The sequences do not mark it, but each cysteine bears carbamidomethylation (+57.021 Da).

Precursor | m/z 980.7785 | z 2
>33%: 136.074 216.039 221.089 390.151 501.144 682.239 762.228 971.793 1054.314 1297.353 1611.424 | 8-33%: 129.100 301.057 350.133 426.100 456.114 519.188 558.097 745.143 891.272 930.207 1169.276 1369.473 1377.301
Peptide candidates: {"YGEY(+79.97)AY(+79.97)YEY(+79.97)EY(+79.97)K": "leaning", "YGEY(+79.97)AY(+79.97)Y(+79.97)EYEY(+79.97)K": "doubtful"}
The site of the modification is ambiguous.
Labelled peaks (best match):
136.074 → Y immonium
221.089 → b2+
350.133 → b3+
519.188 → y3+
762.228 → y4+
891.272 → y5+
1054.314 → y6+
1297.353 → y7+
1611.424 → y9+

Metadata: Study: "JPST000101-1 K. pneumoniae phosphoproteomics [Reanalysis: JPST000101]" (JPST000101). The biological source of the sample is Klebsiella pneumoniae. Bacterial proteins digested, phosphopeptides enriched, analysed by LC-MS/MS on a TripleTOF 5600. Recorded for this sample: extract: phosphopeptide enrichment. The digest was prepared with trypsin. Measurements were performed with TripleTOF 5600 as the instrument.